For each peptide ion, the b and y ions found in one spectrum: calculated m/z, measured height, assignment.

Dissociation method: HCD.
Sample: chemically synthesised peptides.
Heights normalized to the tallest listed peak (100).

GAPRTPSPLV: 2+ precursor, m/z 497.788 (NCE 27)
118.086; 14.8 = y(1) | 129.066; 9.5 = b(2) | 226.119; 0.9 = b(3) | 231.170; 2.7 = y(2) | 290.664; 0.9 = b(6)^2 |
328.223; 39.0 = y(3) | 334.180; 4.0 = b(7)^2 | 382.220; 2.2 = b(4) | 382.706; 100.0 = b(8)^2 | 415.255; 1.5 = y(4) |
433.758; 55.1 = y(8)^2 | 439.248; 53.1 = b(9)^2 | 469.277; 0.8 = y(9)^2 | 483.267; 4.5 = b(5) | 512.308; 2.4 = y(5) |
580.320; 1.3 = b(6) | 613.356; 1.0 = y(6) | 667.352; 72.6 = b(7) | 764.405; 0.3 = b(8) | 769.457; 2.4 = y(7) |
866.509; 23.3 = y(8) | 877.489; 28.9 = b(9)

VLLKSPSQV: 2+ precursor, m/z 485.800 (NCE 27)
118.086; 11.4 = y(1) | 213.160; 63.8 = b(2) | 246.145; 4.8 = y(2) | 319.715; 0.9 = b(6)^2 | 326.244; 5.2 = b(3) |
333.177; 1.4 = y(3) | 363.231; 3.1 = b(7)^2 | 379.724; 1.6 = y(7)^2 | 427.261; 3.8 = b(8)^2 | 430.230; 14.1 = y(4) |
436.266; 3.6 = y(8)^2 | 454.339; 2.5 = b(4) | 517.262; 13.0 = y(5) | 541.371; 6.0 = b(5) | 638.424; 1.7 = b(6) |
645.357; 21.9 = y(6) | 725.456; 14.5 = b(7) | 758.441; 100.0 = y(7) | 853.514; 14.9 = b(8) | 871.525; 15.5 = y(8)

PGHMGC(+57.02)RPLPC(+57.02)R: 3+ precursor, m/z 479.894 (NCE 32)
155.081; 7.5 = b(2) | 175.119; 15.4 = y(1) | 292.140; 11.6 = b(3) | 321.673; 1.2 = y(5)^2 | 398.671; 4.2 = b(7)^2 |
399.724; 1.4 = y(6)^2 | 423.181; 2.8 = b(4) | 432.202; 16.4 = y(3) | 503.739; 2.4 = b(9)^2 | 508.250; 52.8 = y(8)^2 |
545.286; 1.3 = y(4) | 552.266; 0.8 = b(10)^2 | 573.770; 100.0 = y(9)^2 | 642.300; 41.0 = y(10)^2 | 670.810; 100.0 = y(11)^2

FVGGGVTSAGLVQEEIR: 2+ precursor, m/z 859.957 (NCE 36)
175.119; 36.6 = y(1) | 247.144; 16.6 = b(2) | 288.203; 33.0 = y(2) | 304.166; 5.6 = b(3) | 417.246; 14.4 = y(3) |
418.208; 12.3 = b(5) | 517.277; 3.1 = b(6) | 546.288; 11.4 = y(4) | 674.347; 21.7 = y(5) | 773.415; 32.7 = y(6) |
886.499; 14.0 = y(7) | 943.521; 71.7 = y(8) | 1014.558; 42.1 = y(9) | 1101.590; 67.9 = y(10) | 1202.638; 100.0 = y(11) |
1301.706; 11.3 = y(12) | 1302.669; 4.8 = b(14) | 1358.727; 12.0 = y(13) | 1415.749; 10.3 = y(14) | 1472.770; 48.5 = y(15)

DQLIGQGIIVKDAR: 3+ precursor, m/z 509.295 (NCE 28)
175.119; 1.1 = y(1) | 244.093; 79.0 = b(2) | 246.156; 39.6 = y(2) | 294.677; 0.6 = y(5)^2 | 351.219; 2.2 = y(6)^2 |
357.177; 29.5 = b(3) | 361.183; 3.2 = y(3) | 407.761; 1.1 = y(7)^2 | 436.272; 7.7 = y(8)^2 | 470.261; 3.2 = b(4) |
489.278; 5.7 = y(4) | 500.301; 7.5 = y(9)^2 | 528.812; 100.0 = y(10)^2 | 583.351; 0.4 = b(11)^2 | 585.354; 83.1 = y(11)^2 |
588.346; 9.8 = y(5) | 641.896; 69.7 = y(12)^2 | 701.430; 17.2 = y(6) | 712.362; 0.6 = b(7) | 814.515; 2.3 = y(7) |
871.536; 11.5 = y(8) | 999.595; 0.5 = y(9) | 1056.616; 7.0 = y(10)

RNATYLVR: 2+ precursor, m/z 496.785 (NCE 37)
175.119; 100.0 = y(1) | 222.122; 1.3 = b(4)^2 | 271.151; 3.9 = b(2) | 274.187; 6.2 = y(2) | 303.653; 0.9 = b(5)^2 |
342.188; 2.6 = b(3) | 360.195; 1.8 = b(6)^2 | 387.271; 5.5 = y(3) | 443.236; 14.4 = b(4) | 550.335; 10.4 = y(4) |
606.299; 52.4 = b(5) | 651.382; 11.3 = y(5) | 719.383; 58.0 = b(6) | 722.420; 22.6 = y(6) | 818.452; 18.5 = b(7) |
836.462; 38.3 = y(7)

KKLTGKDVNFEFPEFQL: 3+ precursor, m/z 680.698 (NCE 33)
129.102; 100.0 = b(2)^2 | 132.102; 45.7 = y(1) | 257.197; 7.2 = b(2) | 260.160; 12.2 = y(2) | 370.281; 4.8 = b(3) |
407.229; 2.6 = y(3) | 471.329; 2.7 = b(4) | 528.350; 2.3 = b(5) | 630.851; 24.9 = b(11)^2 | 633.324; 2.7 = y(5) |
704.385; 62.4 = b(12)^2 | 752.912; 11.6 = b(13)^2 | 817.433; 44.9 = b(14)^2 | 890.967; 7.7 = b(15)^2 | 1260.695; 4.7 = b(11) |
1407.763; 6.8 = b(12)

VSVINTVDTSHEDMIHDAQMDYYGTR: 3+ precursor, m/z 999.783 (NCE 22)
175.119; 22.0 = y(1) | 286.176; 24.9 = b(3) | 399.260; 17.2 = b(4) | 659.315; 24.1 = y(5) | 678.786; 39.1 = y(11)^2 |
828.446; 12.1 = b(8) | 889.923; 14.0 = b(16)^2 | 905.382; 65.6 = y(7) | 947.436; 26.1 = b(17)^2 | 1034.928; 12.6 = y(17)^2 |
1046.984; 25.6 = b(19)^2 | 1085.452; 30.4 = y(18)^2 | 1104.478; 22.6 = y(9) | 1142.965; 76.9 = y(19)^2 | 1170.018; 16.4 = b(21)^2 |
1192.500; 48.4 = y(20)^2 | 1219.505; 13.7 = y(10) | 1243.023; 44.8 = y(21)^2 | 1300.045; 100.0 = y(22)^2 | 1356.564; 48.5 = y(11) |
1528.695; 11.1 = b(14) | 1641.779; 13.7 = b(15)

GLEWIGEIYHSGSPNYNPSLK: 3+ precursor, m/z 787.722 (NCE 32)
147.113; 9.7 = y(1) | 171.113; 76.0 = b(2) | 260.197; 10.5 = y(2) | 300.155; 64.4 = b(3) | 347.229; 6.2 = y(3) |
444.282; 62.1 = y(4) | 466.745; 9.3 = y(8)^2 | 486.235; 35.0 = b(4) | 558.325; 14.1 = y(5) | 599.319; 11.1 = b(5) |
650.818; 32.0 = y(12)^2 | 721.388; 7.7 = y(6) | 732.349; 20.6 = y(13)^2 | 785.383; 2.6 = b(7) | 788.891; 12.0 = y(14)^2 |
835.431; 5.0 = y(7) | 853.413; 8.2 = y(15)^2 | 881.923; 100.0 = y(16)^2 | 932.484; 36.9 = y(8) | 938.465; 47.1 = y(17)^2 |
1019.516; 8.7 = y(9) | 1031.505; 29.7 = y(18)^2 | 1076.537; 24.9 = y(10) | 1096.026; 8.8 = y(19)^2 | 1163.569; 47.8 = y(11) |
1300.628; 27.8 = y(12) | 1429.675; 1.9 = b(13) | 1463.691; 11.8 = y(13) | 1576.775; 1.6 = y(14) | 1762.839; 1.8 = y(16)

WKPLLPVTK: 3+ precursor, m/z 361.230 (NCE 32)
147.113; 34.9 = y(1) | 158.094; 0.8 = b(2)^2 | 222.644; 42.7 = y(4)^2 | 248.160; 100.0 = y(2) | 263.163; 0.9 = b(4)^2 |
315.182; 4.9 = b(2) | 347.229; 27.3 = y(3) | 368.231; 9.8 = b(6)^2 | 384.255; 1.4 = y(7)^2 | 412.234; 2.1 = b(3) |
444.282; 62.5 = y(4) | 525.318; 5.3 = b(4) | 557.366; 1.8 = y(5) | 638.402; 0.7 = b(5) | 767.503; 1.2 = y(7)

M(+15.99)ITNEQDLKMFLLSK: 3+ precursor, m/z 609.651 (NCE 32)
147.113; 38.6 = y(1) | 234.145; 73.0 = y(2) | 261.127; 25.1 = b(2) | 347.229; 32.7 = y(3) | 362.174; 7.9 = b(3) |
433.762; 8.4 = y(7)^2 | 460.313; 14.5 = y(4) | 490.304; 22.4 = y(8)^2 | 547.818; 3.4 = y(9)^2 | 605.260; 3.9 = b(5) |
607.381; 20.9 = y(5) | 611.847; 9.9 = y(10)^2 | 676.368; 18.7 = y(11)^2 | 733.390; 26.3 = y(12)^2 | 738.422; 43.2 = y(6) |
783.913; 100.0 = y(13)^2 | 797.404; 1.9 = b(13)^2 | 840.455; 12.1 = y(14)^2 | 866.517; 14.4 = y(7) | 961.430; 2.0 = b(8) |
979.601; 12.0 = y(8) | 1094.628; 12.9 = y(9) | 1220.565; 3.4 = b(10) | 1222.686; 7.3 = y(10) | 1351.729; 4.6 = y(11)